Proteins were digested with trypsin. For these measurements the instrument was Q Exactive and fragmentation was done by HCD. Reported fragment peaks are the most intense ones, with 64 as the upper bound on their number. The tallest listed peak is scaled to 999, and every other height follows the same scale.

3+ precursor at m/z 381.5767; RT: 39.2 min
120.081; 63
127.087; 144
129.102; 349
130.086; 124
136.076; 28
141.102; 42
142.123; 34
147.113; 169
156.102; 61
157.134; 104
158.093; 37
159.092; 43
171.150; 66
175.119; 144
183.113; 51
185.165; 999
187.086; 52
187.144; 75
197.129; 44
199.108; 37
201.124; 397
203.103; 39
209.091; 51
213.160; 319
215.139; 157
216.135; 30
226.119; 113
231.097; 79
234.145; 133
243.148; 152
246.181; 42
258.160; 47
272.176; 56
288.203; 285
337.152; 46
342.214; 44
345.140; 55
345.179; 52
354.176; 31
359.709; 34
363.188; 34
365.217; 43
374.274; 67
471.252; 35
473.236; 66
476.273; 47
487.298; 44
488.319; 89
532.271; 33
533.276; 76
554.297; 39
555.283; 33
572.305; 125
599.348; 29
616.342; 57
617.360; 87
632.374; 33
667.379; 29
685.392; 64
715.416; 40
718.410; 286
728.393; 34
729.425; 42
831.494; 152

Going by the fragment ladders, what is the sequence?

Since the precursor at m/z 381.5767 has charge 3+, its neutral mass is 1141.708 Da.

We read the y series from the C-terminus, starting from water plus a proton (19.018):
y1 147.113: +128.095 = K
y2 246.181: +99.068 = V
y3 374.274: +128.093 = K
y4 488.319: +114.045 = N
y5 617.360: +129.041 = E
y6 718.410: +101.050 = T
y7 831.494: +113.084 = L/I
Gap between the last y ion and the whole peptide (MH+): 311.22 = an unread stretch

Result: <311.22>LTENKVK, incomplete where a mass is shown. Each L may be isoleucine.

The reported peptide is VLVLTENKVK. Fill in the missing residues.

311.22: VLV, 311.221 by calculation
Whole peptide: calculated 1141.707 Da, measured 1141.708.

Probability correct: 99%
Peak annotations: 147.113 [y1 +K]; 246.181 [y2 +V]; 374.274 [y3 +K]; 488.319 [y4 +N]; 617.360 [y5 +E]; 718.410 [y6 +T]; 359.709 [y6++]; 831.494 [y7 +L]; 213.160 [b2 +VL]; 129.102 [y1-H2O]; 130.086 [y1-NH3]; 599.348 [y5-H2O]; 185.165 [a2]; 342.214 [NKV internal]; 345.140 [TEN internal]; 473.236 [TENK internal]